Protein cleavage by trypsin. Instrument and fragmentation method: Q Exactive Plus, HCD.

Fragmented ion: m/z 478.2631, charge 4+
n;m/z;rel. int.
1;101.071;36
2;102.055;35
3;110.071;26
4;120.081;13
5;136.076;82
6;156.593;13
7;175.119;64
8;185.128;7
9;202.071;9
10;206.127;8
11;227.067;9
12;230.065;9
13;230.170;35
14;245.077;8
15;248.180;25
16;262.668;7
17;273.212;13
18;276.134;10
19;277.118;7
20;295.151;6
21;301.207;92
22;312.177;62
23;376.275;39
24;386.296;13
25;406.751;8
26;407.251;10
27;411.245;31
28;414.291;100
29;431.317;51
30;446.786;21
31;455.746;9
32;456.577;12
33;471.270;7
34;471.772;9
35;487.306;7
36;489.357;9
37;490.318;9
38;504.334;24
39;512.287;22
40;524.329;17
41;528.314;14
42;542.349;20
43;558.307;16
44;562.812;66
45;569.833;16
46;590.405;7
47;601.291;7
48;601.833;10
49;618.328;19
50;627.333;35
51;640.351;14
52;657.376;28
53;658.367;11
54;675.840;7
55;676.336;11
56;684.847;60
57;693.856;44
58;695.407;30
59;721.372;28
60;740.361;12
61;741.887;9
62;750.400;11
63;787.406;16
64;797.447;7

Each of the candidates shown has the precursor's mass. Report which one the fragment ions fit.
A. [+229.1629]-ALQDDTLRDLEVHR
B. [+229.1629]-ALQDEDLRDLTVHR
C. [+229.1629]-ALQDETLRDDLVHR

C = [+229.1629]-ALQDETLRDDLVHR. Totals of matched b and y ions: 12 for A, 14 for B and 18 for C.

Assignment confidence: firm
Ion assignments: 101.071 (Q immonium), 102.055 (E immonium), 110.071 (H immonium), 156.593 (y2²⁺), 175.119 (y1), 206.127 (y3²⁺), 227.067 (internal DE-H2O), 230.170 (tag ion), 245.077 (internal DE), 262.668 (y4²⁺), 273.212 (a1), 295.151 (y2-NH3), 301.207 (b1), 312.177 (y2), 386.296 (a2), 411.245 (y3), 414.291 (b2), 455.746 (y7²⁺), 512.287 (y8²⁺), 524.329 (y4), 542.349 (b3), 562.812 (y9²⁺), 618.328 (y10-H2O²⁺), 627.333 (y10²⁺), 640.351 (b4-NH3), 657.376 (b4), 675.840 (y11-H2O²⁺), 676.336 (y11-NH3²⁺), 684.847 (y11²⁺), 693.856 (b10²⁺), 740.361 (y12-NH3²⁺), 741.887 (b11-NH3²⁺), 750.400 (b11²⁺)